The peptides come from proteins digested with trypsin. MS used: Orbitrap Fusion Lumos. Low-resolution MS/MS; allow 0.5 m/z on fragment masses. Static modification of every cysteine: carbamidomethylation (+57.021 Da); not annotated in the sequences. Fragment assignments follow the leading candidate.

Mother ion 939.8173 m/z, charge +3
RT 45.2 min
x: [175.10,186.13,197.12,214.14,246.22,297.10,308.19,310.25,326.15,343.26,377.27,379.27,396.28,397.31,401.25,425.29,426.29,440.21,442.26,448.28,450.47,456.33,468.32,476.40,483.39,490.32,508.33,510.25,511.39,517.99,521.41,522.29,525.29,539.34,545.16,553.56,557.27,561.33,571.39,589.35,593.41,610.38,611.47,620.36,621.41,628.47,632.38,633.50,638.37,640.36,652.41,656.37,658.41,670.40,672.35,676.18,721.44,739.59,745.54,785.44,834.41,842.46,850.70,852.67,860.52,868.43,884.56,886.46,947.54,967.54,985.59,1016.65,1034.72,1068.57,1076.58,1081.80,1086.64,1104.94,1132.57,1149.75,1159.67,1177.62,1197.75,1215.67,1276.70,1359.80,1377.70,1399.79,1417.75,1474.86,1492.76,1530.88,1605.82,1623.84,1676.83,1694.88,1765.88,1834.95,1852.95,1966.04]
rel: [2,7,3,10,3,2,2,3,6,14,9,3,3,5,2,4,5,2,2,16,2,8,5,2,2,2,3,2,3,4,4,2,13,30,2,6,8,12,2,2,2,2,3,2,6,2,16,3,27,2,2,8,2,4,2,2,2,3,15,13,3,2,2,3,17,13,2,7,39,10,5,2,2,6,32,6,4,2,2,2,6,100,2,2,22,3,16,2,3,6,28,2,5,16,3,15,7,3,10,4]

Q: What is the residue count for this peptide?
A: A total of 27 residues.

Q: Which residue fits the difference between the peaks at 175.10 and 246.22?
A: Gap 71.12: alanine (A), residue mass 71.04.

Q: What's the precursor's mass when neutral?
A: With 1.00728 as the proton mass, (m/z − 1.00728) × 3 = 2816.430 Da.

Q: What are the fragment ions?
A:
175.10  y1 +R
246.22  y2 +A
377.27  y3 +M
448.28  y4 +A
561.33  y5 +I
632.38  y6 +A
745.54  y7 +L
860.52  y8 +D
947.54  y9 +S
1076.58  y10 +E
1177.62  y11 +T
1276.70  y12 +V
1377.70  y13 +T
1492.76  y14 +D
1623.84  y15 +M
1694.88  y16 +A
1765.88  y17 +A
1852.95  y18 +S
1966.04  y19 +L
1081.80  y21 2+ +PV
214.14  b2 +NV
343.26  b3 +E
456.33  b4 +L
557.27  b5 +T
656.37  b6 +V
852.67  b8 +PV
1159.67  y11-H2O
1605.82  y15-H2O
1676.83  y16-H2O
1834.95  y18-H2O
197.12  b2-NH3
326.15  b3-NH3
539.34  b5-H2O
638.37  b6-H2O
834.41  b8-H2O
1034.72  b10-H2O
186.13  a2
633.50  y6 iso1

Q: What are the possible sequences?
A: NVELTVPVLSAAMDTVTESDLAIAMAR
Confidence: 0.99
Other candidates: none found

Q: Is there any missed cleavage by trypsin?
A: None.